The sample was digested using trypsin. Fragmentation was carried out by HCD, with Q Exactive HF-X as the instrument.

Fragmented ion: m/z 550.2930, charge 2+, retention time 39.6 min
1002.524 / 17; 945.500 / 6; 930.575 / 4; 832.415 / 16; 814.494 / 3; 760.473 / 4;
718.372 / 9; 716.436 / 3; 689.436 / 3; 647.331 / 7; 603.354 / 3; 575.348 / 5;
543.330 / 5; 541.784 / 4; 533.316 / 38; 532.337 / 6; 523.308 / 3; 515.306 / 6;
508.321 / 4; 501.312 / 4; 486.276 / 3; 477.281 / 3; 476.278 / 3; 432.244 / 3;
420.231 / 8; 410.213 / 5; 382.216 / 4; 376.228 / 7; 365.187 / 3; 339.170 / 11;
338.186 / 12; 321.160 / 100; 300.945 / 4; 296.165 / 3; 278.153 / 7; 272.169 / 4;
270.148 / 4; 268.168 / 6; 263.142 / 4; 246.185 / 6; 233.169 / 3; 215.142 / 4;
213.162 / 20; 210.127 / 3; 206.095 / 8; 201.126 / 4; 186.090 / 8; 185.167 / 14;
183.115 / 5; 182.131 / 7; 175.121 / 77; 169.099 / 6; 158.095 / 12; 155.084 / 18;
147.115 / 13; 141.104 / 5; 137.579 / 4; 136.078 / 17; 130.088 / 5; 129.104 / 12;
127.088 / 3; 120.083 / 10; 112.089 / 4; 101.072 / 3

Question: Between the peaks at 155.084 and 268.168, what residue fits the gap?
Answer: Difference 113.084, in line with leucine or isoleucine (L/I) (residue mass 113.084).

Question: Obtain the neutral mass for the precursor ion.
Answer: By the relation M = (m/z − 1.00728) × 2, M is 1098.571 Da.

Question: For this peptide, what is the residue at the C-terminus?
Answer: R (arginine).

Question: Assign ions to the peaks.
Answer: imm. R-17 = 112.09; a2 = 127.09; b2 = 155.08; y1-17 = 158.10; y1 = 175.12; b3 = 268.17; b4-17 = 365.19; b4 = 382.22; y3 = 432.24; precursor-17^2+ = 541.78; y5 = 647.33; y6 = 718.37; y7 = 832.42; y8 = 945.50; y9 = 1002.52

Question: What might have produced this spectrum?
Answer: PGLNANTAWR, probability 0.99

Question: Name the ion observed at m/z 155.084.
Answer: m/z 155.084 is labelled b2, which refers to the first 2 residues (PG), charge 1+.

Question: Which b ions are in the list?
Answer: b2, b3 and b4.

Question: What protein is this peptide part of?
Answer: D-3-phosphoglycerate dehydrogenase (KII88_03670, A0AB35FYQ2, Leuconostoc gelidum), residues 165 to 174; number of other genes with the same peptide: 2.

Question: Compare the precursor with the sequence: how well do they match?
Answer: Taking 550.2858 as the calculated m/z, the error equals +13.1 ppm.